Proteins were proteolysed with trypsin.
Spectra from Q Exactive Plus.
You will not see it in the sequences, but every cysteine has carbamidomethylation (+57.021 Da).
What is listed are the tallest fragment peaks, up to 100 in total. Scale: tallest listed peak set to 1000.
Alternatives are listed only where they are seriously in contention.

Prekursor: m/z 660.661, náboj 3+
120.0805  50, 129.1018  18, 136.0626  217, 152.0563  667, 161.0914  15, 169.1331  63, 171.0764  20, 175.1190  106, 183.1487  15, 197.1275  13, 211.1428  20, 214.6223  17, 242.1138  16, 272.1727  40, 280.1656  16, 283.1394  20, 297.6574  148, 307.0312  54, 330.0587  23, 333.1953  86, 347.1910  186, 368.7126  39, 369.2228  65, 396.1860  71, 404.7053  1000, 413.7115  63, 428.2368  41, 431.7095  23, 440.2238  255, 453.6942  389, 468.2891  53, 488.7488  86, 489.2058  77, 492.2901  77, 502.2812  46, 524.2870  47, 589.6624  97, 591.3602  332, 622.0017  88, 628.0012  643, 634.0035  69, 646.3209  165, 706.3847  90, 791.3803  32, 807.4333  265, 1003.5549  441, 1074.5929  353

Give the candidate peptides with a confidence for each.
DRRPS[+79.9663]VDAPVTDVGFLR, 99%

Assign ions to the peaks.
175.12: y1
492.29: y4
591.36: y5
706.38: y6
807.43: y7
1003.55: y9
502.28: y9^2+
1074.59: y10
428.24: b3
214.62: b3^2+
396.19: b6^2+
453.69: b7^2+
489.21: b8^2+
297.66: b5-H3PO4^2+
347.19: b6-H3PO4^2+
404.71: b7-H3PO4^2+
440.22: b8-H3PO4^2+
488.75: b9-H3PO4^2+
646.32: b12-H3PO4^2+
628.00: p-H3PO4^3+
169.13: internal PV-CO
197.13: internal PV
120.08: imm. F

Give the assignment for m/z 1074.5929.
m/z 1074.5929 is y10: the last 10 residues (APVTDVGFLR), charge 1+.

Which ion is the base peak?
The peak at m/z 404.7053 comes from b7-H3PO4^2+, that is, the first 7 residues (DRRPSVD), charge 2+ after loss of phosphoric acid.

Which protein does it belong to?
Brain-enriched guanylate kinase-associated protein (BEGAIN, Q9BUH8), residues 242 to 258.